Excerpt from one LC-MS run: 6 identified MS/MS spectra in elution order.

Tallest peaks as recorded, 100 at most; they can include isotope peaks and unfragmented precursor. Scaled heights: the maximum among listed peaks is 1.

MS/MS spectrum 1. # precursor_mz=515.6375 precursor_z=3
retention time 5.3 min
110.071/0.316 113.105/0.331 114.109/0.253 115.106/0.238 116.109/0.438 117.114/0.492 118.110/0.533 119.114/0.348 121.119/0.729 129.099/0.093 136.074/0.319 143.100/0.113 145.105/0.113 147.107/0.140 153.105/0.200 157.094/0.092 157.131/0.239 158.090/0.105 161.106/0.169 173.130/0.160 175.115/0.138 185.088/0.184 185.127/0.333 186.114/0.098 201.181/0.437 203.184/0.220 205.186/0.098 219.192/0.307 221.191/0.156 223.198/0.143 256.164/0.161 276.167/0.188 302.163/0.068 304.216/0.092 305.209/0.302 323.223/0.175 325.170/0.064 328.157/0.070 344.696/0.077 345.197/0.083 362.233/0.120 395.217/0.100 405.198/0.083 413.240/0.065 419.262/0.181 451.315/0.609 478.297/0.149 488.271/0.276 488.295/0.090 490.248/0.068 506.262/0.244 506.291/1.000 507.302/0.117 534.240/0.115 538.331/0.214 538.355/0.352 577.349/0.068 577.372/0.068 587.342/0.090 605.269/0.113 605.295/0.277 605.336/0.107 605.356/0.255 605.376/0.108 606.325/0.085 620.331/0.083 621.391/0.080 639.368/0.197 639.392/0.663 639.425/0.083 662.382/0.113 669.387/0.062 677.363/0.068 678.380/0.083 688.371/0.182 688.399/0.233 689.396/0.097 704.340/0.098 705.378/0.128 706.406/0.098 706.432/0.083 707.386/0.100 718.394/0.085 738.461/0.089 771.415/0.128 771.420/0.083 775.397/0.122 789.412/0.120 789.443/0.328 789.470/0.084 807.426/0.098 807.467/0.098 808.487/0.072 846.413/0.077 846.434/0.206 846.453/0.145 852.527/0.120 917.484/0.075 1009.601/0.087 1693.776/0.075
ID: [iTRAQ8plex]-GGSVTTVTSK[iTRAQ8plex] - 99%
Error: -8.0 ppm
Order not shown by the fragments: none
Peaks accounted for:
| m/z | ion |
|---|---|
| 113.105 | reporter |
| 114.109 | reporter |
| 115.106 | reporter |
| 116.109 | reporter |
| 117.114 | reporter |
| 118.110 | reporter |
| 119.114 | reporter |
| 121.119 | reporter |
| 362.233 | b(1) |
| 419.262 | b(2) |
| 451.315 | y(1) |
| 478.297 | a(3) |
| 488.271 | b(3)-H2O |
| 506.291 | b(3) |
| 538.355 | y(2) |
| 587.342 | b(4)-H2O |
| 605.356 | b(4) |
| 621.391 | y(3)-H2O |
| 639.392 | y(3) |
| 688.399 | b(5)-H2O |
| 706.406 | b(5) |
| 738.461 | y(4) |
| 789.443 | b(6)-H2O |
| 807.467 | b(6) |

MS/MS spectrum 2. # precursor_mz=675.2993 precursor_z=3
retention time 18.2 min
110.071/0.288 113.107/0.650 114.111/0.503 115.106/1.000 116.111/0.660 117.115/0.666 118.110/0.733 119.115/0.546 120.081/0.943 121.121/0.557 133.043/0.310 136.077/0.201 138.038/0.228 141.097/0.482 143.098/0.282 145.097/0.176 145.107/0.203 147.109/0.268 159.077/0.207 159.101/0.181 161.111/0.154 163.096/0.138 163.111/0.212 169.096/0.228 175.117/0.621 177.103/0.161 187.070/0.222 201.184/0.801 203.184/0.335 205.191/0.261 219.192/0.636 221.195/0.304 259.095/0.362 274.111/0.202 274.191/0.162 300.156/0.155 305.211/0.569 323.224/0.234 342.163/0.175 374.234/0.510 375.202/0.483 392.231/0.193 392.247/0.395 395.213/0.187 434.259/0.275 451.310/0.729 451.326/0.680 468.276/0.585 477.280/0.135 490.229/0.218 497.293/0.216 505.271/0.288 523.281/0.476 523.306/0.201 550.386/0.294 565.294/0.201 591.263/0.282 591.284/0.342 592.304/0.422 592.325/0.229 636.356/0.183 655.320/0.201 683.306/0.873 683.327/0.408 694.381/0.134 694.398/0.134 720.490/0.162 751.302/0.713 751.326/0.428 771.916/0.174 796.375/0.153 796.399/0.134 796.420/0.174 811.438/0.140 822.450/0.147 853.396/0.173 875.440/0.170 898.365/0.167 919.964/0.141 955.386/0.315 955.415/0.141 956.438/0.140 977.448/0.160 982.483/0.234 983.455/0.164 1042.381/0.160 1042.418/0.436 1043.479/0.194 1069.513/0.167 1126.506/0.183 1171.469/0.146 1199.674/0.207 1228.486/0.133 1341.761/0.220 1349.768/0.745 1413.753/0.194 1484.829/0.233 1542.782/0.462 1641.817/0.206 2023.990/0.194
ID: [iTRAQ8plex]-SMC[Carbamidomethyl]LGESGFC[Carbamidomethyl]TDAER - 99%
Error: +0.4 ppm
Order not shown by the fragments: A13-E14
Peaks accounted for:
| m/z | ion |
|---|---|
| 113.107 | reporter |
| 114.111 | reporter |
| 115.106 | reporter |
| 116.111 | reporter |
| 117.115 | reporter |
| 118.110 | reporter |
| 119.115 | reporter |
| 121.121 | reporter |
| 133.043 | imm(C(cam)) |
| 175.117 | y(1) |
| 300.156 | int(LGE) |
| 305.211 | tag ion |
| 375.202 | y(3) |
| 392.247 | b(1) |
| 490.229 | y(4) |
| 505.271 | b(2)-H2O |
| 523.281 | b(2) |
| 591.284 | y(5) |
| 655.320 | a(3) |
| 683.306 | b(3) |
| 751.302 | y(6) |
| 796.399 | b(4) |
| 898.365 | y(7) |
| 955.386 | y(8) |
| 982.483 | b(6) |
| 1042.418 | y(9) |
| 1069.513 | b(7) |
| 1126.506 | b(8) |
| 1171.469 | y(10) |
| 1228.486 | y(11) |

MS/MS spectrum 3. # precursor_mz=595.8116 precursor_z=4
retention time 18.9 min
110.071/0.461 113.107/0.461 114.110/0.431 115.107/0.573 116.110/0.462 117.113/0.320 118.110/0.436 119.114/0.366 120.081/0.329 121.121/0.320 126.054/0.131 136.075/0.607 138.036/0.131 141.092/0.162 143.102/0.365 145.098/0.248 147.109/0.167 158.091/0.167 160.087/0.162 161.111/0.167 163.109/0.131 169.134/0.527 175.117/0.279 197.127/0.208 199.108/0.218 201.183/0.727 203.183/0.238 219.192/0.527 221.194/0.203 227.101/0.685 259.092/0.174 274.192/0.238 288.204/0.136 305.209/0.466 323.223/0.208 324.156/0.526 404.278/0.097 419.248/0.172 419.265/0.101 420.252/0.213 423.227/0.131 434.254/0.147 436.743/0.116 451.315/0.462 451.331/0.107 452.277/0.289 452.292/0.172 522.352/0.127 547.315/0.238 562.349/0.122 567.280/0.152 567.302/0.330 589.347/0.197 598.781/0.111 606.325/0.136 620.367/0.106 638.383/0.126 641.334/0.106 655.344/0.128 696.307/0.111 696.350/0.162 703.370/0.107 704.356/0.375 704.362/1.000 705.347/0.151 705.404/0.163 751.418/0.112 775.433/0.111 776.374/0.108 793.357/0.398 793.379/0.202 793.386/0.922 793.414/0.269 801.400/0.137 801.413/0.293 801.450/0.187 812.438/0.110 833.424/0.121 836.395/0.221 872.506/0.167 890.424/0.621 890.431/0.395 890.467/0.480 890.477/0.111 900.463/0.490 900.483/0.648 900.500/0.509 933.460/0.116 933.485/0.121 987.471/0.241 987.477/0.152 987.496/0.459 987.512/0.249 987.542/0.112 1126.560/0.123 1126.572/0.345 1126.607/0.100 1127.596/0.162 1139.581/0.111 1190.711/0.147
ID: [iTRAQ8plex]-FHDPVPEPVAPPPEYQTR - 99%
Error: +0.3 ppm
Order not shown by the fragments: P6-E7, P8-A10, P13-E14, Y15-T17
Peaks accounted for:
| m/z | ion |
|---|---|
| 110.071 | imm(H) |
| 113.107 | reporter |
| 114.110 | reporter |
| 115.107 | reporter |
| 116.110 | reporter |
| 117.113 | reporter |
| 118.110 | reporter |
| 119.114 | reporter |
| 121.121 | reporter |
| 136.075 | imm(Y) |
| 158.091 | y(1)-NH3 |
| 175.117 | y(1) |
| 305.209 | tag ion |
| 324.156 | int(PEP) |
| 452.277 | b(1) |
| 567.280 | y(4) |
| 589.347 | b(2) |
| 704.362 | b(3) |
| 793.386 | y(6) |
| 801.413 | b(4) |
| 890.431 | y(7) |
| 900.483 | b(5) |
| 987.496 | y(8) |
| 1126.572 | b(7) |
| 1139.581 | y(10)-H2O |

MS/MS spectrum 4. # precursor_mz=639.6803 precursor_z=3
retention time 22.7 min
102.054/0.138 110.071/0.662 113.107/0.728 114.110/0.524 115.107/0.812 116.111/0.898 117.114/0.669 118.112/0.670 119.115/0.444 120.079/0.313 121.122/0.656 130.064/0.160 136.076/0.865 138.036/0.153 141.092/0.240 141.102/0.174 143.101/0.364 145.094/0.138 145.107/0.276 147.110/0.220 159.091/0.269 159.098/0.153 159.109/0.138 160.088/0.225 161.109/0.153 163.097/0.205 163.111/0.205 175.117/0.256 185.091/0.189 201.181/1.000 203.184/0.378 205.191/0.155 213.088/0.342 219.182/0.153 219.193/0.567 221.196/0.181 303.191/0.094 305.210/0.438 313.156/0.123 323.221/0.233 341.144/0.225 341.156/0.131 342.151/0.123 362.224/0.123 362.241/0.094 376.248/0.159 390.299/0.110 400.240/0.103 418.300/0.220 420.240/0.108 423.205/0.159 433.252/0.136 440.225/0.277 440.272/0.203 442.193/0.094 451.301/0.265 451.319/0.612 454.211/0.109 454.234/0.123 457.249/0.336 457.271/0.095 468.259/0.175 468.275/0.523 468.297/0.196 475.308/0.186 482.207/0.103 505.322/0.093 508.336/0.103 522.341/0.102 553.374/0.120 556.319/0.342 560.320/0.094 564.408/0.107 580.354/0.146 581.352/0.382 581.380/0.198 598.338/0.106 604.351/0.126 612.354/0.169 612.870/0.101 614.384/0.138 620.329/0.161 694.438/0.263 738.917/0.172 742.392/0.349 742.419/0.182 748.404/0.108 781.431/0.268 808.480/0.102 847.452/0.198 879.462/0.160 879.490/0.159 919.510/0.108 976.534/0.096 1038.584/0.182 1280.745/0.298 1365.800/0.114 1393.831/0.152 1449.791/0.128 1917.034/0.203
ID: [iTRAQ8plex]-YLINTEHWVGPQR - 99%
Error: -1.1 ppm
Order not shown by the fragments: T5-E6, G10-Q12
Peaks accounted for:
| m/z | ion |
|---|---|
| 102.054 | imm(E) |
| 110.071 | imm(H) |
| 113.107 | reporter |
| 114.110 | reporter |
| 115.107 | reporter |
| 116.111 | reporter |
| 117.114 | reporter |
| 118.112 | reporter |
| 119.115 | reporter |
| 121.122 | reporter |
| 136.076 | imm(Y) |
| 159.091 | imm(W) |
| 175.117 | y(1) |
| 305.210 | tag ion |
| 440.225 | y(7)++ |
| 440.272 | a(1) |
| 457.249 | y(4) |
| 468.275 | b(1) |
| 553.374 | a(2) |
| 556.319 | y(5) |
| 581.352 | b(2) |
| 694.438 | b(3) |
| 742.392 | y(6) |
| 808.480 | b(4) |
| 879.462 | y(7) |
| 1038.584 | b(6) |

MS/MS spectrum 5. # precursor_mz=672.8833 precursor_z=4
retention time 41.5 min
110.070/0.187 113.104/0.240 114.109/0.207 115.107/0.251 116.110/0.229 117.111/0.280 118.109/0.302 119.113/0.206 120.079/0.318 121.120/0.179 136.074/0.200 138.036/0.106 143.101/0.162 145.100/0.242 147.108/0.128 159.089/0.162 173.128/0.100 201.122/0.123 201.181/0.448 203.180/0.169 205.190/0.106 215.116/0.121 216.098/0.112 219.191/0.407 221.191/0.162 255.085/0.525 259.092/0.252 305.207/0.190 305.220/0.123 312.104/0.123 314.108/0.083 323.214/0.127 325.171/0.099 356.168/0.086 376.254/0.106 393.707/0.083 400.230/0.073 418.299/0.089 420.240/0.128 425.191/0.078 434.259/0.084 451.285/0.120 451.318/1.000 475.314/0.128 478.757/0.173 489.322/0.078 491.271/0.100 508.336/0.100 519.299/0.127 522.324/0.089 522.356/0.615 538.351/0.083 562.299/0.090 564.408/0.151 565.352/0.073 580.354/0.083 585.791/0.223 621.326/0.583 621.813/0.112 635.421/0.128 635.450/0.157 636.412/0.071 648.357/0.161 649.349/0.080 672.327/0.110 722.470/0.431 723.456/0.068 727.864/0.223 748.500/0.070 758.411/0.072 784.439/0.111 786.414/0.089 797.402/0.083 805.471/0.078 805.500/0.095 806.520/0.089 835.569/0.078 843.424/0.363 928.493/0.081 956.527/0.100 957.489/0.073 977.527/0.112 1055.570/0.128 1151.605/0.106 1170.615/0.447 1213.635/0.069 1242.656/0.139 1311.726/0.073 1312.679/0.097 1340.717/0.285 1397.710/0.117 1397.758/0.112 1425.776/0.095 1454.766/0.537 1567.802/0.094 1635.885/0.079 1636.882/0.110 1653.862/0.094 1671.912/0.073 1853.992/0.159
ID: [iTRAQ8plex]-DAASHGLVDAVGGLSQAISIAK[iTRAQ8plex] - 99%
Error: -1.0 ppm
Order not shown by the fragments: A3-S4, S15-A17
Peaks accounted for:
| m/z | ion |
|---|---|
| 110.070 | imm(H) |
| 113.104 | reporter |
| 114.109 | reporter |
| 115.107 | reporter |
| 116.110 | reporter |
| 117.111 | reporter |
| 118.109 | reporter |
| 119.113 | reporter |
| 121.120 | reporter |
| 393.707 | b(5)++ |
| 420.240 | b(1) |
| 451.318 | y(1) |
| 478.757 | b(7)++ |
| 491.271 | b(2) |
| 519.299 | b(8)-H2O++ |
| 522.356 | y(2) |
| 621.326 | b(10)++ |
| 635.450 | y(3) |
| 649.349 | b(4) |
| 722.470 | y(4) |
| 758.411 | a(5) |
| 784.439 | b(14)++ |
| 786.414 | b(5) |
| 835.569 | y(5) |
| 843.424 | b(6) |
| 956.527 | b(7) |
| 1055.570 | b(8) |
| 1170.615 | b(9) |
| 1340.717 | b(11) |
| 1397.710 | b(12) |
| 1454.766 | b(13) |
| 1636.882 | b(15)-H2O |
| 1853.992 | b(17) |

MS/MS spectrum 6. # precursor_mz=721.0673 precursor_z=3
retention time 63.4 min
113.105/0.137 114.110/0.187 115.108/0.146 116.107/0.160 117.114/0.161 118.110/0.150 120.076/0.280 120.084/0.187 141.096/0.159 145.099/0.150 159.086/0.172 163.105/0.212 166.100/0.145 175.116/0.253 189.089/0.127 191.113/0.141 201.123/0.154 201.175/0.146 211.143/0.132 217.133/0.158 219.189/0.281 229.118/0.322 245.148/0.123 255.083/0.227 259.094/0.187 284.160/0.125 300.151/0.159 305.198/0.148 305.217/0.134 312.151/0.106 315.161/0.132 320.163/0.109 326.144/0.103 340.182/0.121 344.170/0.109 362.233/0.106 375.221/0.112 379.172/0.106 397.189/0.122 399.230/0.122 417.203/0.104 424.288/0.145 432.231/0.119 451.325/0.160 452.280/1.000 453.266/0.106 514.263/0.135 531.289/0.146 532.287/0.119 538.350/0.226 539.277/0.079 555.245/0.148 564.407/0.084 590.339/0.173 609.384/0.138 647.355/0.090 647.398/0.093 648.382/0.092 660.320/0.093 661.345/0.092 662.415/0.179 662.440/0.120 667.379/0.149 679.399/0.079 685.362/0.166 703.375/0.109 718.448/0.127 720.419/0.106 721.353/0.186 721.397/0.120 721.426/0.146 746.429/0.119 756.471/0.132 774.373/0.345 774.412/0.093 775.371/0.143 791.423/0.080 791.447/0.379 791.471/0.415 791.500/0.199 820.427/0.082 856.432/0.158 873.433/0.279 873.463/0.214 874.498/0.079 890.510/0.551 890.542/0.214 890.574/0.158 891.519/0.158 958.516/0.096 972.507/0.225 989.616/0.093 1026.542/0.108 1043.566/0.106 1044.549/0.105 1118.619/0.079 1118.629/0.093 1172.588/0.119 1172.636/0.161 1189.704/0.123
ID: [iTRAQ8plex]-FPLEVVEAVVNEVGAER - 99%
Error: +3.1 ppm
Order not shown by the fragments: P2-L3, V13-E16
Peaks accounted for:
| m/z | ion |
|---|---|
| 113.105 | reporter |
| 114.110 | reporter |
| 115.108 | reporter |
| 116.107 | reporter |
| 117.114 | reporter |
| 118.110 | reporter |
| 175.116 | y(1) |
| 379.172 | y(7)-NH3++ |
| 424.288 | a(1) |
| 452.280 | b(1) |
| 514.263 | y(5)-NH3 |
| 531.289 | y(5) |
| 660.320 | y(6) |
| 662.415 | b(3) |
| 774.373 | y(7) |
| 775.371 | y(7) 13C |
| 791.471 | b(4) |
| 856.432 | y(8)-NH3 |
| 873.433 | y(8) |
| 890.542 | b(5) |
| 972.507 | y(9) |
| 989.616 | b(6) |
| 1043.566 | y(10) |
| 1118.629 | b(7) |
| 1172.588 | y(11) |

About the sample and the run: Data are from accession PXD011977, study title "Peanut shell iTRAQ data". organism=Arachis hypogaea. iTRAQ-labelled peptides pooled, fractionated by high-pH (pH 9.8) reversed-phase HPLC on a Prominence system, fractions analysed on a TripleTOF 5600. The sample: run type: fraction series; material: shell; extract: high-pH reversed-phase peptide fraction; itraq channels: mixed treatment conditions. The protease used was trypsin. These spectra were measured on TripleTOF 5600.